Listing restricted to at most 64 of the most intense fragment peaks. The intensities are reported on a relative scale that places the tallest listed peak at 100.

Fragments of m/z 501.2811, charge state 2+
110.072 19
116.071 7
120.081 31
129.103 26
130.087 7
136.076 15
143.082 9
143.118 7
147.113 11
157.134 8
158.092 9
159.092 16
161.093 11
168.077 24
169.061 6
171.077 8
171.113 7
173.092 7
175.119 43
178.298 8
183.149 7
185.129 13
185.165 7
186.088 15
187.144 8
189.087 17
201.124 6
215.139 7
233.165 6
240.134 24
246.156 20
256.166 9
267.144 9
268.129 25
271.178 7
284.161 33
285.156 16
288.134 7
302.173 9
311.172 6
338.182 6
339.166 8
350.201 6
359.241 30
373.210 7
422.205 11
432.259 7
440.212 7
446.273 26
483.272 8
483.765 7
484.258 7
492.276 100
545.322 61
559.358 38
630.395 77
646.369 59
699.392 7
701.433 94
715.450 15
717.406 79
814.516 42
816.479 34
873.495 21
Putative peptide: QGVATWLAR
ID confidence: confident, 99%
Mods: none | Molecular formula: C45H72N14O12 | Theoretical neutral mass: 1000.5454 Da | Backbone bonds with an ion: 8 of 8 | Order not fixed by the main ion series: none
Labelled peaks: 492.276 = prec-H2O²⁺ | 717.406 = y6 | 545.322 = y4 | 646.369 = y5 | 175.119 = y1 | 816.479 = y7 | 359.241 = y3 | 268.129 = b3-NH3 | 168.077 = b2-H2O | 873.495 = y8 | 246.156 = y2 | 285.156 = b3 | 159.092 = imm. W | 186.088 = b2 | 185.129 = internal LA | 158.092 = a2 | 267.144 = b3-H2O | 157.134 = internal LA-CO | 339.166 = b4-NH3 | 171.113 = internal VA | 288.134 = internal TW | 143.118 = internal VA-CO | 699.392 = y6-H2O | 440.212 = b5-NH3 | 173.092 = internal AT | 169.061 = b2-NH3 | 338.182 = b4-H2O | 350.201 = y6-H2O²⁺
Probable co-eluting peptide: STLAALSLAR/2 at m/z 501.80, with 189.087 = b2 | 302.173 = b3 | 373.210 = b4 | 446.273 = y4 | 559.358 = y5 | 630.395 = y6 | 701.433 = y7 | 814.516 = y8

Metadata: Enzyme: trypsin. Precursors were fragmented using HCD; instrument: Orbitrap Fusion Lumos.